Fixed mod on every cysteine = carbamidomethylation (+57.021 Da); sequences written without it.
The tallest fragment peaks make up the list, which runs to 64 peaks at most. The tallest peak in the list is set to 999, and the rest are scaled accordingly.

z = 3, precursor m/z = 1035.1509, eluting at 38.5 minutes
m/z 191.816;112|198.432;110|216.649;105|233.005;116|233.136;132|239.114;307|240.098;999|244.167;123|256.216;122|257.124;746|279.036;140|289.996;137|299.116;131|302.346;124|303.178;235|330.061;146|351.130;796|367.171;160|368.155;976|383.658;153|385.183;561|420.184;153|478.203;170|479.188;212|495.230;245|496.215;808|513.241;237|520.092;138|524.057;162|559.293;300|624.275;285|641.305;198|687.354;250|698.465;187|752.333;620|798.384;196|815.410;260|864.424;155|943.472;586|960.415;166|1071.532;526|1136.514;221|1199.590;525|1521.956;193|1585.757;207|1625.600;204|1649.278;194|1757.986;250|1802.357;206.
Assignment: (-17.03)-QQQQQQQQQQQQQQQQQQQQQQQR
Probability: 0.99
Mods: cyclisation to pyroglutamate on the N-terminus
Precursor mass error: -0.5 ppm
Species: Homo sapiens
Precursor neutral mass: 3102.431 Da
Annotated peaks: b2 (240.098) | b3 (368.155) | b4 (496.215) | b3-NH3 (351.130) | QQ internal (257.124) | b6 (752.333) | y7 (943.472) | QQQ internal (385.183) | y8 (1071.532) | y9 (1199.590) | y4 (559.293) | b5 (624.275) | y6 (815.410) | y5 (687.354) | QQQQ internal (513.241) | y2 (303.178) | b9 (1136.514) | b4-NH3 (479.188) | y6-NH3 (798.384) | b4-H2O (478.203)

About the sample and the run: Sample source (organism): Homo sapiens. Sample conditions: strain: HepG2; material: cells; method: Q Exactive LC-MS/MS. Fragmentation was done with HCD.